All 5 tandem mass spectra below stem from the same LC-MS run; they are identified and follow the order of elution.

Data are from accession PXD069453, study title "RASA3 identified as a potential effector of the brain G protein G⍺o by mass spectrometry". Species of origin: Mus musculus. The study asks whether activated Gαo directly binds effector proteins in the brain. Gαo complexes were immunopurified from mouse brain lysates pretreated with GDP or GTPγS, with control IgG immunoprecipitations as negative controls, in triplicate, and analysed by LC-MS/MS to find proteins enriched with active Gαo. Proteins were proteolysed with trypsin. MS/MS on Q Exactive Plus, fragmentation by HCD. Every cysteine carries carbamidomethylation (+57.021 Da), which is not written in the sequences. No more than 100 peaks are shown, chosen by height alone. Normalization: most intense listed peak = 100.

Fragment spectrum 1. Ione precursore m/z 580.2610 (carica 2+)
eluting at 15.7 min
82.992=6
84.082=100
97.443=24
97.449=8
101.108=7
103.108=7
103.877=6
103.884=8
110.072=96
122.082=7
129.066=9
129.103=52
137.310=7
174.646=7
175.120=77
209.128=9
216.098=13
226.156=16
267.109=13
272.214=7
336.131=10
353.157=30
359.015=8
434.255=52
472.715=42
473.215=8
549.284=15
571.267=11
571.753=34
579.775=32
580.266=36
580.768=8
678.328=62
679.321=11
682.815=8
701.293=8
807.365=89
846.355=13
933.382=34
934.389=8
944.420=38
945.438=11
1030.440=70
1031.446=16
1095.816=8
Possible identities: {"TNHEEDKMR": 0.99}
Elemental formula: C45H74N16O18S; Mass error: -1.1 ppm; Cleavages seen: 6 of 8
Annotation:
ion	m/z
y(1)	175.120
y(3)	434.255
y(4)	549.284
y(5)	678.328
y(6)	807.365
y(7)	944.420
y(7)++	472.715
b(2)	216.098
b(3)	353.157
b(3)-NH3	336.131
precursor-H2O++	571.267
precursor-NH3++	571.753
precursor++	580.266
int HE	267.109
imm(K-NH3)	84.082
imm(K)	101.108
imm(H)	110.072
y(7)++ isotope	473.215
precursor++ isotope	580.768

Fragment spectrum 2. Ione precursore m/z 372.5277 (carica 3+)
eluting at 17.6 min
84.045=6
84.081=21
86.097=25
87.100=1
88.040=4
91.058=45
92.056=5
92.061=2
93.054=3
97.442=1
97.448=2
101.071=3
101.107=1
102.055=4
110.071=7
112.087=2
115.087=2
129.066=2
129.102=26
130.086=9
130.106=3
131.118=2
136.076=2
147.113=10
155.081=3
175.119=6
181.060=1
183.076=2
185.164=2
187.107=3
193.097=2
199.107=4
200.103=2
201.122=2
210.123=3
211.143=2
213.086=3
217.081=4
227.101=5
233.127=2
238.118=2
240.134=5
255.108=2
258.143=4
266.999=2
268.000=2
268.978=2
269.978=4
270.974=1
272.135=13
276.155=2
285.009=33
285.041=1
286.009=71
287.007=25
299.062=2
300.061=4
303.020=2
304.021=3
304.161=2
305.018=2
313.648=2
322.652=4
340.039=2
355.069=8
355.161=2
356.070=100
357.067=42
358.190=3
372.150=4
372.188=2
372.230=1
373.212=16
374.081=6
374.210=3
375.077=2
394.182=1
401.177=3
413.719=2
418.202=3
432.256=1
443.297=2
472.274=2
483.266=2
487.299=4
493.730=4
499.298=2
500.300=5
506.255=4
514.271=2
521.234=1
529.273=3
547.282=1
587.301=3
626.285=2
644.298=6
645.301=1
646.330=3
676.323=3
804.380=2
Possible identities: {"RDEKDVPEK": 0.90}
Elemental formula: C46H78N14O18; Mass error: -0.5 ppm; Cleavages seen: 7 of 8
Annotation:
ion	m/z
y(1)	147.113
y(2)	276.155
y(3)++	187.107
y(4)	472.274
y(5)	587.301
b(2)	272.135
b(3)	401.177
b(4)	529.273
b(5)	644.298
b(5)++	322.652
y(1)-H2O	129.102
y(1)-NH3	130.086
y(2)-H2O	258.143
y(7)-H2O++	413.719
b(2)-NH3	255.108
b(5)-H2O	626.285
b(5)-H2O++	313.648
imm(E-H2O)	84.045
imm(K-NH3)	84.081
imm(D)	88.040
imm(K)	101.107
imm(E)	102.055
imm(R-NH3)	112.087
y(1)-H2O isotope	130.106
b(5) isotope	645.301

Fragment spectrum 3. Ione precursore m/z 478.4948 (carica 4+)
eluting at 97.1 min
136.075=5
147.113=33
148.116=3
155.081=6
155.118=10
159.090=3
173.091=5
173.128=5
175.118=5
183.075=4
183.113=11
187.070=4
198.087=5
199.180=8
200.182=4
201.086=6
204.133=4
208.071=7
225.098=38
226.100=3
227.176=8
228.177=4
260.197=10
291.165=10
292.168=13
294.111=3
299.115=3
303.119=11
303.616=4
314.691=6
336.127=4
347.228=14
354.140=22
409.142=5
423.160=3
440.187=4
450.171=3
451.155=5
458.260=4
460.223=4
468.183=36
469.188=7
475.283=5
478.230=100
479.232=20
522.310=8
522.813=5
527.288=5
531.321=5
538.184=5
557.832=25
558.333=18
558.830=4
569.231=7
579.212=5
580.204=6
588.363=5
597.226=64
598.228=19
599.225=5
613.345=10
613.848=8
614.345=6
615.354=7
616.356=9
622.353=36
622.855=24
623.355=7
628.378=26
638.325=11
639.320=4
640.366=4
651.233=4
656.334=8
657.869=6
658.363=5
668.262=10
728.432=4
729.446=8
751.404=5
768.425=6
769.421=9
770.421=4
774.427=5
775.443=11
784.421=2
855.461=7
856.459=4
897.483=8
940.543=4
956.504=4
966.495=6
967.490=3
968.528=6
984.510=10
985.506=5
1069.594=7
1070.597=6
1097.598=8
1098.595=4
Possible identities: {"SHENEAEALRGEIQSLK": 0.99}
Elemental formula: C79H131N25O30; Mass error: +0.4 ppm; Cleavages seen: 12 of 16
Annotation:
ion	m/z
y(1)	147.113
y(2)	260.197
y(3)	347.228
y(4)	475.283
y(7)	774.427
y(9)++	522.310
y(10)++	557.832
y(11)++	622.353
y(12)++	657.869
b(2)	225.098
b(3)	354.140
b(4)	468.183
b(5)	597.226
b(5)++	299.115
b(6)	668.262
y(4)-NH3	458.260
y(11)-H2O++	613.345
b(3)-H2O	336.127
b(4)-H2O	450.171
b(4)-NH3	451.155
b(5)-H2O	579.212
b(5)-NH3	580.204
b(6)-NH3	651.233
a(4)	440.187
a(5)	569.231
int EA-CO	173.091
int EA-H2O	183.075
int GE	187.070
int EA	201.086
y(1) isotope	148.116
b(2) isotope	226.100
b(4) isotope	469.188
y(9)++ isotope	522.813
y(10)++ isotope	558.333
y(10)++ 2nd isotope	558.830
b(5) isotope	598.228
y(11)-H2O++ isotope	613.848
y(11)-H2O++ 2nd isotope	614.345
y(11)++ isotope	622.855
y(11)++ 2nd isotope	623.355

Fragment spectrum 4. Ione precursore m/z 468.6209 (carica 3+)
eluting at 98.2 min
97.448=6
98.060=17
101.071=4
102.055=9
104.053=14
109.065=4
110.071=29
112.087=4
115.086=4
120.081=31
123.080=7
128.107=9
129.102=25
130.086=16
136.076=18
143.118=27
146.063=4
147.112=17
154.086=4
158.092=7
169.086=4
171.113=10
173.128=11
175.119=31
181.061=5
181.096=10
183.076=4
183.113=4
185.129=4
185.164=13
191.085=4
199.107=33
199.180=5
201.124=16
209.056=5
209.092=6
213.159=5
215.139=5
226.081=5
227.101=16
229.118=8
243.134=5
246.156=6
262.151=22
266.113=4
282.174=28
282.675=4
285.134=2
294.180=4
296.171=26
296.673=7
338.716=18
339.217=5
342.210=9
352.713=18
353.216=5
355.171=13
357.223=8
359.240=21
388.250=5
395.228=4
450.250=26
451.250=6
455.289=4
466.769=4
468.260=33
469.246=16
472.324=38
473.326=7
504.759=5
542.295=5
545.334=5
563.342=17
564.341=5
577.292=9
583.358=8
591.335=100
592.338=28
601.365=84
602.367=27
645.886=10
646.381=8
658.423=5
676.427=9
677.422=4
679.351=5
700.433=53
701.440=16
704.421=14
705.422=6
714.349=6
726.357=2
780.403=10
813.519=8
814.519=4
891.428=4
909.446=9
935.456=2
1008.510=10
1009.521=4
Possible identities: {"LSRPHLVELLAR": 0.99}
Elemental formula: C63H110N20O16; Mass error: +0.0 ppm; Cleavages seen: 10 of 11
Annotation:
ion	m/z
y(1)	175.119
y(2)	246.156
y(3)	359.240
y(4)	472.324
y(5)	601.365
y(6)	700.433
y(7)	813.519
y(11)++	645.886
b(2)	201.124
b(3)	357.223
b(5)	591.335
b(5)++	296.171
b(6)	704.421
b(6)++	352.713
b(8)++	466.769
y(1)-NH3	158.092
y(3)-NH3	342.210
y(5)-H2O	583.358
b(2)-H2O	183.113
a(2)	173.128
a(5)	563.342
a(6)	676.427
int LA	185.129
int LV-CO	185.164
int LV	213.159
int EL-CO	215.139
int VE	229.118
int EL	243.134
int LVEL	455.289
imm(E)	102.055
imm(H)	110.071
imm(R-NH3)	112.087
b(5)++ isotope	296.673
b(6)++ isotope	353.216
y(4) isotope	473.326
a(5) isotope	564.341
b(5) isotope	592.338
y(5) isotope	602.367
y(6) isotope	701.440
b(6) isotope	705.422
y(7) isotope	814.519

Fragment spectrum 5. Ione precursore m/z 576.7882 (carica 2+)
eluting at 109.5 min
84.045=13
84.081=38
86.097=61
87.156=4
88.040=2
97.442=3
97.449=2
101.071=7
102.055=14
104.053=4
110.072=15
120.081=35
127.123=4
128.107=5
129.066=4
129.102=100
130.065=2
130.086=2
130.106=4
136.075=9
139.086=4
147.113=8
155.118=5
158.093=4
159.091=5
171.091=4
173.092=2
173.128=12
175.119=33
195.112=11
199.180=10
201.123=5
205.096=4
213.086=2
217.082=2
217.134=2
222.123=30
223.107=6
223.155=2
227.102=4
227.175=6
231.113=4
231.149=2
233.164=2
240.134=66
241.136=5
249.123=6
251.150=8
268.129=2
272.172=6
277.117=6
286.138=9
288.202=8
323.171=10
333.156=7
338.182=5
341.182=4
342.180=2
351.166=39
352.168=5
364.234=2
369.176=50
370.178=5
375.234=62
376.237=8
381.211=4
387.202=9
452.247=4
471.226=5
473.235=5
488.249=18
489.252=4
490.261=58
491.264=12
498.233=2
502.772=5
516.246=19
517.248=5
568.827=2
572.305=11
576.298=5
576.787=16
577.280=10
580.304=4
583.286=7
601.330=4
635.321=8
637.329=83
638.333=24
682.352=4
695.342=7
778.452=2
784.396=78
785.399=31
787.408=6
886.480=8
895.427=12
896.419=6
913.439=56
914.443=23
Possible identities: {"(-17.03)-QKEFFDSIR": 0.99}
Elemental formula: C53H77N13O16; Mass error: +0.6 ppm; Cleavages seen: 7 of 8
Annotation:
ion	m/z
y(1)	175.119
y(2)	288.202
y(3)	375.234
y(4)	490.261
y(5)	637.329
y(6)	784.396
y(7)	913.439
b(2)	240.134
b(3)	369.176
b(4)	516.246
y(1)-NH3	158.093
y(4)-NH3	473.235
y(7)-H2O	895.427
b(2)-H2O	222.123
b(2)-NH3	223.107
b(3)-H2O	351.166
b(4)-H2O	498.233
a(1)	84.045
a(3)	341.182
a(4)	488.249
precursor++	576.787
int SI-CO	173.128
int SI	201.123
int EF-CO	249.123
int EF	277.117
imm(K-NH3)	84.081
imm(L/I)	86.097
imm(D)	88.040
imm(Q)	101.071
imm(E)	102.055
imm(F)	120.081
b(2) isotope	241.136
b(3)-H2O isotope	352.168
b(3) isotope	370.178
y(3) isotope	376.237
a(4) isotope	489.252
y(4) isotope	491.264
b(4) isotope	517.248
y(5) isotope	638.333
y(6) isotope	785.399
y(7) isotope	914.443